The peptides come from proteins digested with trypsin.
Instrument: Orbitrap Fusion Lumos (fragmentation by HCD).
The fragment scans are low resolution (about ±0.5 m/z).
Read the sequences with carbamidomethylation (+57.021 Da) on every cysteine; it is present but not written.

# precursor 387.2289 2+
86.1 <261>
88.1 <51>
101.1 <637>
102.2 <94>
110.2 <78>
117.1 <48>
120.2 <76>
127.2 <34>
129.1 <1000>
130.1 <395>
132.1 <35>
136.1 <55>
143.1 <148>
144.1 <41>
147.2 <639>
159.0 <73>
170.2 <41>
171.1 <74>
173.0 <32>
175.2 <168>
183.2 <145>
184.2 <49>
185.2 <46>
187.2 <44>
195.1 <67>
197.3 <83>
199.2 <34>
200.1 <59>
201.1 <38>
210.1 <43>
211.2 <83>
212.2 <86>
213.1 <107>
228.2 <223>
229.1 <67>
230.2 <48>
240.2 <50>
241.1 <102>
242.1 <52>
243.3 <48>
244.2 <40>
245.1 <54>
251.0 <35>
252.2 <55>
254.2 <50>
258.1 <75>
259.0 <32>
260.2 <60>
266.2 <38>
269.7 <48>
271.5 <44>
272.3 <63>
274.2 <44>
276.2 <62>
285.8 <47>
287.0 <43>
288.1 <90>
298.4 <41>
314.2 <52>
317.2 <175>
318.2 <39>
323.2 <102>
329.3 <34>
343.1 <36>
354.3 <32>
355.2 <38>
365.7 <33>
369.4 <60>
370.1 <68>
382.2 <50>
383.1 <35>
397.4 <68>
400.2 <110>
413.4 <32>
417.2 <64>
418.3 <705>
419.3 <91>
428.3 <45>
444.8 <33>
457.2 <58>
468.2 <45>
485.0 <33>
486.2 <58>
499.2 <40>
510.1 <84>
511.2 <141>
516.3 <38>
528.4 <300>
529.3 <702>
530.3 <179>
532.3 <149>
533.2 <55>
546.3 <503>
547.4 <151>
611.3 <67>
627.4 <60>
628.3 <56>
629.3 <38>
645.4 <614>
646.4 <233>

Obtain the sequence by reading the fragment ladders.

Precursor: m/z 387.2289; charge: 2+; neutral mass: 772.443 Da.

y ladder, starting at 19.018 for water plus a proton, read from the C-terminus:
y1 147.2: +128.2 = K/Q
y2 260.2: +113.0 = L/I
y3 317.2: +57.0 = G
y4 418.3: +101.1 = T
y5 546.3: +128.0 = K/Q
y6 645.4: +99.1 = V
Last y -> MH+ (whole peptide): 128.1 = a gap, perhaps K/Q, or A + G

We read the b series from the N-terminus, starting from a proton (1.007):
b ion 129.1: +128.1 = a gap, perhaps K/Q, or A + G
b ion 228.2: +99.1 = V
b ion 457.2: +229.0 = a gap, perhaps D + N, or K/Q + T
What is left from the last b ion to MH+ less water: 298.2 = residues left unassigned

Combined: {128.1}V(K/Q)TGL(K/Q). These steps give only the mass of each gap. Any L could be I.

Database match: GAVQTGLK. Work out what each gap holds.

128.1: GA, 128.059 by calculation
The whole peptide comes to 772.444 Da, against 772.443 measured.

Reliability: 99%
Assigned peaks:
m/z 129.1: b2
m/z 418.3: y4
m/z 529.3: y5-NH3
m/z 147.2: y1
m/z 101.1: a2
m/z 645.4: y6
m/z 546.3: y5
m/z 86.1: immonium L/I
m/z 646.4: y6 13C
m/z 228.2: b3
m/z 530.3: y5-NH3 13C
m/z 317.2: y3
m/z 547.4: y5 13C
m/z 323.2: y6 2+
m/z 419.3: y4 13C
m/z 260.2: y2
m/z 457.2: b5